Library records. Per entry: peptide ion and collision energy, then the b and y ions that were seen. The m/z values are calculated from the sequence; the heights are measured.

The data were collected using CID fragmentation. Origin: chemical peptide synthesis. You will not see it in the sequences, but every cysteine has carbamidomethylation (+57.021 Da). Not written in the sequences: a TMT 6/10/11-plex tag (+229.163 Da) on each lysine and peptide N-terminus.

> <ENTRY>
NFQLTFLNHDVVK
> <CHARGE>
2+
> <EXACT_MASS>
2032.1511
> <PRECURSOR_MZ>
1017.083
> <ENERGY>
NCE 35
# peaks
344.213;20.0 b1
376.276;84.0 y1
470.774;1.0 y6 2+
475.344;34.0 y2
491.282;26.0 b2
527.316;4.0 y7 2+
574.413;100.0 y3
600.851;3.0 y8 2+
619.340;73.0 b3
651.374;4.0 y9 2+
672.867;4.0 b9 2+
689.440;41.0 y4
707.916;6.0 y10 2+
730.380;28.0 b10 2+
732.424;57.0 b4
771.946;11.0 y11 2+
779.914;15.0 b11 2+
826.498;52.0 y5
829.449;17.0 b12 2+
833.472;59.0 b5
845.480;18.0 y12 2+
940.541;69.0 y6
980.540;73.0 b6
1053.625;58.0 y7
1093.624;58.0 b7
1200.694;58.0 y8
1207.667;48.0 b8
1301.741;70.0 y9
1344.726;23.0 b9
1414.826;31.0 y10
1459.753;79.0 b10
1542.884;14.0 y11
1558.822;22.0 b11
1657.890;40.0 b12
1689.953;11.0 y12

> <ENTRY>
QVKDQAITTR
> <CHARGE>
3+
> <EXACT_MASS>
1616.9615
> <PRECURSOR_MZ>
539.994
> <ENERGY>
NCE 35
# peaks
175.119;13.6 y1
358.229;4.5 b1
407.781;9.1 b3 2+
457.297;4.5 b2
465.295;100.0 b4 2+
490.298;9.1 y4
529.324;18.2 b5 2+
564.843;22.7 b6 2+
581.343;4.5 y8 2+
621.385;22.7 b7 2+
630.877;13.6 y9 2+
671.908;13.6 b8 2+
689.394;36.4 y6
722.432;27.3 b9 2+

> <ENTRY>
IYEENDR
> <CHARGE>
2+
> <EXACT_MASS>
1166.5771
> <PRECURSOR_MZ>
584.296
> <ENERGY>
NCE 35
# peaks
175.119;23.0 y1
290.146;11.0 y2
331.641;1.0 y5 2+
343.254;24.0 b1
404.189;27.0 y3
413.172;1.0 y6 2+
506.318;24.0 b2
533.231;38.0 y4
635.360;46.0 b3
662.274;7.0 y5
764.403;42.0 b4
825.337;48.0 y6
878.446;23.0 b5
993.473;100.0 b6

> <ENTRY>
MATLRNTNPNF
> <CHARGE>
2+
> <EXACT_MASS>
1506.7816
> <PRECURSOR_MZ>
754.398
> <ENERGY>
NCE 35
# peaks
280.129;2.0 y2
361.211;7.0 b1
377.182;12.0 y3
401.744;1.0 b5 2+
432.248;7.0 b2
458.765;1.0 b6 2+
491.225;2.0 y4
509.289;3.0 b7 2+
533.295;5.0 b3
566.311;33.0 b8 2+
574.296;2.0 y10 2+
592.273;1.0 y5
614.837;17.0 b9 2+
646.380;6.0 b4
671.859;100.0 b10 2+
706.315;6.0 y6
802.481;4.0 b5
862.417;3.0 y7
916.524;2.0 b6
975.501;5.0 y8
1017.571;3.0 b7
1076.548;5.0 y9
1131.614;23.0 b8
1147.585;13.0 y10